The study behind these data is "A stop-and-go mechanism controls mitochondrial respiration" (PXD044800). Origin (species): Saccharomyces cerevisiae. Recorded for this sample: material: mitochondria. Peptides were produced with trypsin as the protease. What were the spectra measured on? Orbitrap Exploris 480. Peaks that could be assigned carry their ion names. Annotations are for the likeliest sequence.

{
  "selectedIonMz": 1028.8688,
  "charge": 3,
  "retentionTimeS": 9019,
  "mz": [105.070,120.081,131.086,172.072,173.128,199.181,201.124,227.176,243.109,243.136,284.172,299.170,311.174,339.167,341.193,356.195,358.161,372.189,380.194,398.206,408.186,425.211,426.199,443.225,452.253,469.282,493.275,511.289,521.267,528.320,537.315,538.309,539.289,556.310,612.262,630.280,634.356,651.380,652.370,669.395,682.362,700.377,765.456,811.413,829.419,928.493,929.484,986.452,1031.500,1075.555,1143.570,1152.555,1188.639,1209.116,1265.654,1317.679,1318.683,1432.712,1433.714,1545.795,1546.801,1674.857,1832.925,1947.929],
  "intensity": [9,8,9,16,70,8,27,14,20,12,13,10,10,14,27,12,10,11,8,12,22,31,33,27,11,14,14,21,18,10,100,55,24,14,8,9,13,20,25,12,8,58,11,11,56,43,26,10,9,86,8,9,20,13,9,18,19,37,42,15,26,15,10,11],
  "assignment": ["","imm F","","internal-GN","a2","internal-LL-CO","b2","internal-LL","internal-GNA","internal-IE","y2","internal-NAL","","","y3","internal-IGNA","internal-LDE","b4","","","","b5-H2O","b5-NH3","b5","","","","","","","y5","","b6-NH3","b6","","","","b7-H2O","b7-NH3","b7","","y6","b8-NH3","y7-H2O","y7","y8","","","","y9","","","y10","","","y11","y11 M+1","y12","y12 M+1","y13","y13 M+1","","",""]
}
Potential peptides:
  SIGNALLIELNDGTQLDEIFVEYPVGHK	99%
Mods: none
Formula: C139H218N34O45
Mass error: +1.0 ppm
From protein: Probable 2-methylcitrate dehydratase (PDH1, Q12428)
Position in protein: 433-460
Organism: Saccharomyces cerevisiae
Observed mass: 3083.585 Da